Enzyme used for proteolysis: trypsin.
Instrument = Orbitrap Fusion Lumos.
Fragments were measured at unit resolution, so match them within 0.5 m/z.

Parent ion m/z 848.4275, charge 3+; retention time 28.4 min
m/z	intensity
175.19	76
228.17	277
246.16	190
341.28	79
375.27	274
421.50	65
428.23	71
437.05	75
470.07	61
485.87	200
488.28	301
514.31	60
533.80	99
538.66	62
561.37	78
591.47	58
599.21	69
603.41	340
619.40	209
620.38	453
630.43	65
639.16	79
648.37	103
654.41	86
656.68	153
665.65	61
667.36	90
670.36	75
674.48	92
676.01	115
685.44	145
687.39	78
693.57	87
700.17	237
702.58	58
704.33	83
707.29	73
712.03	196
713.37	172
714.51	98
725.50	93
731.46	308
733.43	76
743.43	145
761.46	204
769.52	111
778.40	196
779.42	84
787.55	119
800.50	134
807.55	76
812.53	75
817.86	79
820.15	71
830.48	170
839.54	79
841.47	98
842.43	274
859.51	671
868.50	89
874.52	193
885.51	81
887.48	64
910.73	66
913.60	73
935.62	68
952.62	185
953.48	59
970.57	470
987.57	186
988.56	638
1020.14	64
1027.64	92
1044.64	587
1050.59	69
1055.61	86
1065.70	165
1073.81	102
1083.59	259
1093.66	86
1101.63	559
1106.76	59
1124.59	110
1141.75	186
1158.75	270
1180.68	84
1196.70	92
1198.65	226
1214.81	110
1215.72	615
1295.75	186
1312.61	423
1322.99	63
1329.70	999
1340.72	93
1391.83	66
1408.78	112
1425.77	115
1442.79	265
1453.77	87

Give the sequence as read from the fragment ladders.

The neutral mass calculated from the precursor m/z 848.4275 and charge 3+ is 2542.261 Da.

The y ladder begins at 19.018 (water plus a proton) and is read from the C-terminus:
y1 175.19: +156.17 = R
y2 246.16: +70.97 = A
y3 375.27: +129.11 = E
y4 488.28: +113.01 = L/I
y5 603.41: +115.13 = D
y6 731.46: +128.05 = K/Q
y7 859.51: +128.05 = K/Q
y8 987.57: +128.06 = K/Q
y9 1044.64: +57.07 = G
y10 1158.75: +114.11 = N
y11 1215.72: +56.97 = G
y12 1329.70: +113.98 = N
y13 1442.79: +113.09 = L/I
Spacing between the final y ion and MH+: 1100.48 = a gap that this step does not resolve

In the b series, reading runs from the N-terminus and begins at a proton (1.007):
b ion 428.23: +427.22 = a gap that this step does not resolve
b ion 685.44: +257.21 = a mass that would fit A + W, or C(+57.02) + P, or E + K/Q, or R + T
b ion 800.50: +115.06 = D
b ion 887.48: +86.98 = S
b ion 988.56: +101.08 = T
b ion 1101.63: +113.07 = L/I
b ion 1214.81: +113.18 = L/I

Putting the steps together: [gap 427.22][gap 257.21]DSTLLNGNG(K/Q)(K/Q)(K/Q)DLEAR. This is not a full sequence. Read L as L or I.

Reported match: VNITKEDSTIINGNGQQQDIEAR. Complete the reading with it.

VNIT weighs 427.243, for the gap of 427.22.
KE weighs 257.138, for the gap of 257.21.
Whole peptide: calculated 2542.262 Da, measured 2542.261.

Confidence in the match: 99%
Marked peaks: 1329.70 is y12+ | 859.51 is y7+ | 988.56 is b9+ | 1215.72 is y11+ | 1044.64 is y9+ | 1101.63 is b10+ | 970.57 is b9-H2O+ or y8-NH3+ | 603.41 is y5+ | 731.46 is y6+ | 488.28 is y4+ | 375.27 is y3+ | 1158.75 is y10+ | 1442.79 is y13+ | 1083.59 is b10-H2O+ | 1198.65 is y11-NH3+ | 778.40 is y14++ | 246.16 is y2+ | 987.57 is y8+ | 685.44 is b6+ | 800.50 is b7+ | 1425.77 is y13-NH3+ | 1214.81 is b11+ | 841.47 is y7-H2O+ | 1196.70 is b11-H2O+ | 667.36 is b6-H2O+ | 693.57 is b13++ | 175.19 is y1+ | 428.23 is b4+ | 820.15 is y15-H2O++ | 887.48 is b8+